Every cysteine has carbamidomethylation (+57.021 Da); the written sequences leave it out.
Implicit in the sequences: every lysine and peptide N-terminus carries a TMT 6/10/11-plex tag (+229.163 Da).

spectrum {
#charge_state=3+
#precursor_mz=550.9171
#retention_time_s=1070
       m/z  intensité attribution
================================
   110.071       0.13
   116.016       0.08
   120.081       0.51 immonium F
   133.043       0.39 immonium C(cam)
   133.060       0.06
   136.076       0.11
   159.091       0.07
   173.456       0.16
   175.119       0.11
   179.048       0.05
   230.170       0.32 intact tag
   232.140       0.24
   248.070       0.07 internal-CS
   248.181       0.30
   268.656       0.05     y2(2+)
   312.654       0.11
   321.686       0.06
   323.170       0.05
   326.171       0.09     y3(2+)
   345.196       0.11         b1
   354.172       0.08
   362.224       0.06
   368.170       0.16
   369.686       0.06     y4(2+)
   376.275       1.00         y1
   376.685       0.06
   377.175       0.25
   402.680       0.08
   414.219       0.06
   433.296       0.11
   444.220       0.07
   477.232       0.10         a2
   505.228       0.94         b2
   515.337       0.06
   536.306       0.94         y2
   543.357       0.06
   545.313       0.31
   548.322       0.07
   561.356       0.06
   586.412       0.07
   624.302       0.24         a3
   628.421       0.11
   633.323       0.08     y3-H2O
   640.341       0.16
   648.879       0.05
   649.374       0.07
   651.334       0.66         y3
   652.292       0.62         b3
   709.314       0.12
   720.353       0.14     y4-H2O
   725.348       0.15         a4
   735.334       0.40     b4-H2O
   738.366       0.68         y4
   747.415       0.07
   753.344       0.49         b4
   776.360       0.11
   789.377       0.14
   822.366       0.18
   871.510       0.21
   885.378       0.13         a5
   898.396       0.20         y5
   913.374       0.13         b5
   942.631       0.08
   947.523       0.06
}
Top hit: DCFTCSN[Deamidated]CK 0.99
Modifications: deamidation on N7
Formula: C61[13C]8H109N15[15N]2O23S3
Backbone bonds with an ion: 8 of 8
Organism: Homo sapiens
Neutral mass: 1649.729 Da
Order not shown by the fragments: none

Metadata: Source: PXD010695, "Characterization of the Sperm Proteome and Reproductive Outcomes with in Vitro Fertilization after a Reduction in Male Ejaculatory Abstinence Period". The sample under study is from Homo sapiens. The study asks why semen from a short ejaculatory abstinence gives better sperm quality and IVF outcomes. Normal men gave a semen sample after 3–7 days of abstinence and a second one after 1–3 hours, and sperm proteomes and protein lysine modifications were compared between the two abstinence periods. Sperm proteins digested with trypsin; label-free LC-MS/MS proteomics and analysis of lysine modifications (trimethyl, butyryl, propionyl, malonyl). Experimental condition: material: sperm from semen; clinical group: normal. Enzyme: trypsin. The spectra come from Orbitrap Fusion, and fragmentation was by HCD.